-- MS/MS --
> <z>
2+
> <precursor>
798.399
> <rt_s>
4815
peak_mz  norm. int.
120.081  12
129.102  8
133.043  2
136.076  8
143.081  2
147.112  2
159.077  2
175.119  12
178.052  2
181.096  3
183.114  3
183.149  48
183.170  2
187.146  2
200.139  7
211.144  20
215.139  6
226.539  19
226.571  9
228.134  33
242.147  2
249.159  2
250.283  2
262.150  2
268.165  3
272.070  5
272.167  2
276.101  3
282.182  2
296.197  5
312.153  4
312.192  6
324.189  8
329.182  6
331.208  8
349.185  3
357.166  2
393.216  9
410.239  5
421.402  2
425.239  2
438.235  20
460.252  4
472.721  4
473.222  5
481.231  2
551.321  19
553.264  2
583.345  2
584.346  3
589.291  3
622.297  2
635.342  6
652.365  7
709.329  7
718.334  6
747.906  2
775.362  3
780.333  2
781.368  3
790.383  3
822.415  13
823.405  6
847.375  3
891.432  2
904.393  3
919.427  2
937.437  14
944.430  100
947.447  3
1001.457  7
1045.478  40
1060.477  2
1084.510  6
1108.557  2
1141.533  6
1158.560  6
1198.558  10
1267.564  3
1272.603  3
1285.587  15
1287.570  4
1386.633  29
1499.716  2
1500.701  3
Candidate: (pyro)-QVINLTPEEEEGVR
Confidence: near certain
Next best: none close
Modifications: cyclisation to pyroglutamate on the N-terminus; Theoretical neutral mass: 1594.7839 Da; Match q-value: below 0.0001; From protein: L-lysine 2,3-aminomutase (Ferpe_0541, H9UAY6); Protein positions: 38-51; Organism: Fervidobacterium pennivorans
Labelled peaks:
175.119  y1
183.114  a2
296.197  a3
312.192  internal LTP
324.189  b3
329.182  internal NLT
331.208  y3
410.239  a4
438.235  b4
460.252  y4
472.721  y8++
473.222  y8++ 13C
551.321  b5
589.291  y5
635.342  b6-NH3
652.365  b6
718.334  y6
847.375  y7
944.430  y8
1045.478  y9
1141.533  y10-NH3
1158.560  y10
1272.603  y11

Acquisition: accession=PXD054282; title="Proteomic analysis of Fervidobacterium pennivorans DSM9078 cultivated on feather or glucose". This one is from Fervidobacterium pennivorans DSM 9078. Experimental condition: strain: DSM 9078; genome: CP003260. The protease here was trypsin. Acquisition instrument: Orbitrap Exploris 480.